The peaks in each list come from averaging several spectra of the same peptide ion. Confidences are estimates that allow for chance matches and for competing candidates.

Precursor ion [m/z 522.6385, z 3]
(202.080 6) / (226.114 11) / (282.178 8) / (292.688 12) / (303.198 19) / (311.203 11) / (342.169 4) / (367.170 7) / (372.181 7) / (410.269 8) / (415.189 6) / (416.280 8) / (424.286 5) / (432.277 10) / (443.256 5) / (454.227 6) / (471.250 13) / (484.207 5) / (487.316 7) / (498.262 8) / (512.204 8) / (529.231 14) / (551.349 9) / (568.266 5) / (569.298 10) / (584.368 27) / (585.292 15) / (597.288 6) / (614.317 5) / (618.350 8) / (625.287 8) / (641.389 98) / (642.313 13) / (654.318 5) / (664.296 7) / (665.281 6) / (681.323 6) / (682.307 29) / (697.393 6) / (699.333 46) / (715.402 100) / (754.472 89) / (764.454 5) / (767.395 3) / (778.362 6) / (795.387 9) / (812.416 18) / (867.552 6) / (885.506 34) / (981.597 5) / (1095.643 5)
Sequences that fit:
#1 AVSNVNNIIGPAIVGK [0.99]
PTMs: none
Protein's organism: Zea mays
Stretches of unproven order: A1-N4, V14-K16
Peaks accounted for: 202.080 is int SN, 226.114 is int GPA, 282.178 is int PAI, 292.688 is y6++, 303.198 is y3, 342.169 is int NNI, 372.181 is b4, 415.189 is int SNVN, 416.280 is y4, 443.256 is a5, 454.227 is b5-NH3, 471.250 is b5, 487.316 is y5, 568.266 is b6-NH3, 584.368 is y6, 585.292 is b6, 641.389 is y7, 681.323 is b7-H2O, 682.307 is b7-NH3, 699.333 is b7, 754.472 is y8, 795.387 is b8-NH3, 812.416 is b8, 867.552 is y9, 981.597 is y10, 1095.643 is y11

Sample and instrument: Material from Zea mays was analysed. Tandem mass spectra were obtained by CID.